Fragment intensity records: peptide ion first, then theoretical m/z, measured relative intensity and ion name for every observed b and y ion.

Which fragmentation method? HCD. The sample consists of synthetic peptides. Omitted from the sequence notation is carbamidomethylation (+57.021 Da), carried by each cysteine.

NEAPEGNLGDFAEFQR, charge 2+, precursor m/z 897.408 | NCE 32
175.119 (104) [y1]
244.093 (763) [b2]
303.178 (58) [y2]
315.130 (392) [b3]
450.246 (204) [y3]
579.289 (123) [y4]
650.326 (167) [y5]
691.820 (8) [y12++]
712.290 (12) [b7]
740.347 (538) [y13++]
775.865 (125) [y14++]
797.394 (473) [y6]
825.374 (19) [b8]
912.421 (140) [y7]
969.442 (785) [y8]
1082.526 (287) [y9]
1196.569 (147) [y10]
1253.591 (448) [y11]
1382.634 (169) [y12]
1479.686 (999) [y13]
1550.723 (87) [y14]

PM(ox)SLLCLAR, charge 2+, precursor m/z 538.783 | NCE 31
175.119 (132) [y1]
245.095 (361) [b2]
246.156 (32) [y2]
332.127 (96) [b3]
359.240 (54) [y3]
445.212 (28) [b4]
490.257 (20) [y8++]
519.271 (217) [y4]
632.355 (341) [y5]
745.439 (150) [y6]
832.471 (999) [y7]
979.506 (239) [y8]

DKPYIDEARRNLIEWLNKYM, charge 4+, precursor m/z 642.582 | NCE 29
150.058 (37) [y1]
244.129 (142) [b2]
313.122 (136) [y2]
341.182 (2) [b3]
441.217 (11) [y3]
491.260 (3) [b12+++]
528.955 (8) [b13+++]
555.260 (8) [y4]
569.643 (57) [y13+++]
571.969 (6) [b14+++]
605.320 (78) [y9++]
612.658 (61) [y14+++]
617.329 (5) [b5]
622.823 (6) [b10++]
668.344 (3) [y5]
671.690 (30) [b16+++]
688.695 (5) [y16+++]
709.704 (19) [b17+++]
732.356 (21) [b6]
736.386 (11) [b12++]
743.049 (31) [y17+++]
752.403 (51) [b18+++]
775.400 (999) [y18+++]
792.928 (18) [b13++]
806.757 (6) [b19+++]
854.423 (5) [y6]
857.450 (5) [b14++]
861.399 (10) [b7]
918.483 (4) [y14++]
950.489 (7) [b15++]
1007.031 (91) [b16++]
1064.053 (12) [b17++]